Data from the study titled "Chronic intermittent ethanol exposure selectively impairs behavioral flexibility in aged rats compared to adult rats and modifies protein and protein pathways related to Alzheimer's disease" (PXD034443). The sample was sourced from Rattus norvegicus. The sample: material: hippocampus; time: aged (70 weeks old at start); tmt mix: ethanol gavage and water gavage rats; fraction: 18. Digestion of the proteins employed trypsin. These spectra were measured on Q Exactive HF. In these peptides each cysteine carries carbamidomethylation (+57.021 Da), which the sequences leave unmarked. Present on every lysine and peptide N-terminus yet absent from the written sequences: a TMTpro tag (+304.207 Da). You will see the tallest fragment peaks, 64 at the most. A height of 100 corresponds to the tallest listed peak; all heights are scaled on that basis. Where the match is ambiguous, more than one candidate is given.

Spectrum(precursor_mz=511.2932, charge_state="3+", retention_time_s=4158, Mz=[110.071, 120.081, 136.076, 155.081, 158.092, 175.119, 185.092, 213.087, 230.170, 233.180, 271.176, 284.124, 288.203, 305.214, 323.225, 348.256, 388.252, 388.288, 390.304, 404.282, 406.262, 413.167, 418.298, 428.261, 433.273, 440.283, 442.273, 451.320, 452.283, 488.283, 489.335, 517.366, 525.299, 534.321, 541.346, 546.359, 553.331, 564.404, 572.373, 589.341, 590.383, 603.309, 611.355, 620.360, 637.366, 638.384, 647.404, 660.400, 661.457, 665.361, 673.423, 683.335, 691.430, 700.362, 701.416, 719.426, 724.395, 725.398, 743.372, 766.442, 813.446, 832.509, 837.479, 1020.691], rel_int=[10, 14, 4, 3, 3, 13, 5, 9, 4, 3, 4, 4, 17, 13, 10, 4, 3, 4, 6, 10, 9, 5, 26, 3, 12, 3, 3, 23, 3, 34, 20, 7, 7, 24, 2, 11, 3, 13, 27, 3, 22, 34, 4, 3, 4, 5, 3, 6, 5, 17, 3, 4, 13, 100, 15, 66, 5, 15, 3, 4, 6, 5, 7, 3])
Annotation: 700.36 (y6) | 719.43 (b4) | 488.28 (y4) | 603.31 (y5) | 572.37 (b3-H2O) | 418.30 (b1) | 590.38 (b3) | 489.34 (b2) | 288.20 (y2) | 701.42 (b4-H2O) | 305.21 (intact tag) | 175.12 (y1) | 691.43 (a4) | 213.09 (int PD) | 390.30 (a1) | 813.45 (y7) | 413.17 (int PDAE) | 832.51 (b5) | 185.09 (int PD-CO) | 683.34 (y6-NH3) | 284.12 (int PDA) | 271.18 (y2-NH3) | 158.09 (y1-NH3)
Best hit: LATELPDAELR - high, 99%
Modified residues: only the fixed ones
Molecular formula: C61[13C]7H115N15[15N]2O22
Monoisotopic mass: 1530.8578 Da
Precursor mass error: -0.0 ppm
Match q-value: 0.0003
From protein: Cullin-5 (Cul5, Q9JJ31)
Position in protein: 621-631
Species: Rattus norvegicus
Observed mass: 1530.858 Da